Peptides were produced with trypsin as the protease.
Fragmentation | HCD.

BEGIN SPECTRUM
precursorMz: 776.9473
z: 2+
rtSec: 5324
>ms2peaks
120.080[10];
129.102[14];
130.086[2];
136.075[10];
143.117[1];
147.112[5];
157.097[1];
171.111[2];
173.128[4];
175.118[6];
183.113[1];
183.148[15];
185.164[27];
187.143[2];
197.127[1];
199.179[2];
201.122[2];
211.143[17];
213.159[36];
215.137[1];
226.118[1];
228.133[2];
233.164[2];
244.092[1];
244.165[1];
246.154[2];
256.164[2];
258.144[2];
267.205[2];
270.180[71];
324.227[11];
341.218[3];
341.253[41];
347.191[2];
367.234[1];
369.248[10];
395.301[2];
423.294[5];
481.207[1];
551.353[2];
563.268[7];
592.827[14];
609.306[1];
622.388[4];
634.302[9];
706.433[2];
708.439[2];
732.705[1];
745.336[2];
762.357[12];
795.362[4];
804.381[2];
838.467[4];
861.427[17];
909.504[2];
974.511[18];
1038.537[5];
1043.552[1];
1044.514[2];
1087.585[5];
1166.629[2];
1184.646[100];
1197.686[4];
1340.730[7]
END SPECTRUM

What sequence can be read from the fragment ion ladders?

From precursor m/z 776.9473 and charge 2+, the neutral mass comes to 1551.880 Da.

Take water plus a proton (19.018) as the start and read the y series from the C-terminus:
y1 147.112: +128.094 = K
y3 347.191: +200.079 = a gap, perhaps A + E
y5 563.268: +216.077 = a gap, perhaps D + T, or E + S
y6 634.302: +71.034 = A
y7 762.357: +128.055 = Q
y8 861.427: +99.070 = V
y9 974.511: +113.084 = L/I
y10 1087.585: +113.074 = L/I
y11 1184.646: +97.061 = P
y? 1340.730: +156.084 = a gap, perhaps R, or G + V
Remaining mass between the last y ion and MH+: 212.16 = a gap, perhaps L/I + V

Take a proton (1.007) as the start and read the b series from the N-terminus:
b2 213.159: +212.152 = a gap, perhaps L/I + V
b3 270.180: +57.021 = G
b4 369.248: +99.068 = V

Sequence with mass gaps: [gap 212.152]GVPLLVQA[gap 216.077][gap 200.079]K. Leu and Ile weigh the same, so both are written L.

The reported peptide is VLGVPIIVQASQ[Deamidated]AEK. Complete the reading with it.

VL accounts for the 212.152 gap (calc. 212.152).
SQ[Deamidated] accounts for the 216.077 gap (calc. 216.075).
AE accounts for the 200.079 gap (calc. 200.080).
The whole peptide comes to 1551.887 Da, against 1551.880 measured.

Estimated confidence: confident, 99%
Assignments: y_1 = 147.112, y_3 = 347.191, y_5 = 563.268, y_6 = 634.302, y_7 = 762.357, y_8 = 861.427, y_9 = 974.511, y_10 = 1087.585, y_11 = 1184.646, y_11²⁺ = 592.827, y_13 = 1340.730, b_2 = 213.159, b_3 = 270.180, b_4 = 369.248, y_1-H2O = 129.102, y_1-NH3 = 130.086, y_2-H2O = 258.144, y_7-NH3 = 745.336, y_11-H2O = 1166.629, a_2 = 185.164, a_4 = 341.253, int LG-CO = 143.117, int GV = 157.097, int LG = 171.111, int PI-CO = 183.148, int VP = 197.127, int PI = 211.143, int VQ = 228.133, int PII = 324.227, int IVQ = 341.218, int LGVP = 367.234, int VPII = 423.294, int PIIVQ = 551.353, int PIIVQA = 622.388